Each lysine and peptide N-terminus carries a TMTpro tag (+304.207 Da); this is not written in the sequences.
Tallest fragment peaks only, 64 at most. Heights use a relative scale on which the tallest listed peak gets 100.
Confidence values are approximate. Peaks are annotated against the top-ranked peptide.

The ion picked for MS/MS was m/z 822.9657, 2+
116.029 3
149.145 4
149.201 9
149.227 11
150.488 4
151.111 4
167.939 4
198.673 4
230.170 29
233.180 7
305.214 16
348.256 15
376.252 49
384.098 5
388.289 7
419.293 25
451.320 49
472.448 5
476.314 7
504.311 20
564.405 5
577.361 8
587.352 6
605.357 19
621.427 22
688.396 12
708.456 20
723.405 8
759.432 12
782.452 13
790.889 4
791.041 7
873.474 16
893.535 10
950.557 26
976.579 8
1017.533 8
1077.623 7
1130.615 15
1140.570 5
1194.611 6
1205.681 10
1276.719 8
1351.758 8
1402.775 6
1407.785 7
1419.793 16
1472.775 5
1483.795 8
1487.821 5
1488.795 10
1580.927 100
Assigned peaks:
mz,ion
305.214,intact tag
348.256,a1
376.252,b1
451.320,y1
476.314,a2
504.311,b2
564.405,y2
577.361,a3
587.352,b3-H2O
605.357,b3
621.427,y3
688.396,b4-CH4SO
708.456,y4
759.432,b5-CH4SO
873.474,b6-CH4SO
893.535,y6
976.579,y7-CH4SO
1017.533,b8-CH4SO
1077.623,y8-CH4SO
1130.615,b9-CH4SO
1194.611,b9
1205.681,y9-CH4SO
Leading candidate: AQTM(ox)ANSGIK
Confidence: 99%
PTMs: oxidation on M4 | Elemental formula: C57[13C]14H123N15[15N]4O22S | Theoretical neutral mass: 1643.9162 Da | Cleavages seen: 8 of 9 | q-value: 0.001 | Measured neutral mass: 1643.917 Da | Stretches of unproven order: A5-N6

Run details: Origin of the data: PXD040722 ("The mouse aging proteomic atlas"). Sample organism: Mus musculus. Recorded for this sample: strain: C57BL/6J; genotype: wild type; mixed in run: ages 6, 15, 24 and 30 months. Protease used: trypsin. Acquisition was done on Orbitrap Fusion Lumos.